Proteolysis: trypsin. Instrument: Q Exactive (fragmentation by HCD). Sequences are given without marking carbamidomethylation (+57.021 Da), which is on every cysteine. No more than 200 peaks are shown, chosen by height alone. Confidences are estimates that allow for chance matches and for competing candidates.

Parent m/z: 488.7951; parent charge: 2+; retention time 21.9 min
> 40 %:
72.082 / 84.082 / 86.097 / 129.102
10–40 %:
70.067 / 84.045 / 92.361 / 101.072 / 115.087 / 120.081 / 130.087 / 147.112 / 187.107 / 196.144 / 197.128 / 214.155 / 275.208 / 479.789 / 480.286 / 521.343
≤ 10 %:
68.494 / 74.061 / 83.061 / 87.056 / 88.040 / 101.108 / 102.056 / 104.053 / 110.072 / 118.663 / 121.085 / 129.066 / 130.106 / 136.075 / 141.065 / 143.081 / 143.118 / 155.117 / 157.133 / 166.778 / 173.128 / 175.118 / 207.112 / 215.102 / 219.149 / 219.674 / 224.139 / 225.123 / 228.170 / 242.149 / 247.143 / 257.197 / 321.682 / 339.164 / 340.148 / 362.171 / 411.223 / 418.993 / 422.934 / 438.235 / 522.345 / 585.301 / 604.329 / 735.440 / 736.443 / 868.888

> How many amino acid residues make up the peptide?
Peptide length = 8 residues.

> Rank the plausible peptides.
QLDVFVKK (0.95)

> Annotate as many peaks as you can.
y1-H2O	129.102
imm. V	72.082
imm. K-NH3	84.082
imm. L/I	86.097
y1	147.112
imm. F	120.081
y2	275.208
y1-NH3	130.087
a2	214.155
imm. Q-NH3	84.045
y4	521.343
internal DV-CO	187.107
parent-H2O²⁺	479.789
parent-H2O²⁺+i	480.286
a1	101.072
b3-H2O	339.164
internal VF	247.143
internal DVF	362.171
internal DV	215.102
internal VK	228.170
b4-H2O	438.235
imm. D	88.040
b5-H2O	585.301
y1-H2O+i	130.106
b3-NH3	340.148
b2-NH3	225.123
y2-H2O	257.197
b2-H2O	224.139
y4+i	522.345
y6	735.440
b2	242.149
internal VF-CO	219.149
y6+i	736.443
imm. K	101.108
imm. F+i	121.085

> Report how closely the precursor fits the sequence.
The calculated m/z is 488.7949, so the error is +0.3 ppm.

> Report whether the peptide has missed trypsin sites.
1, C-terminal to K7.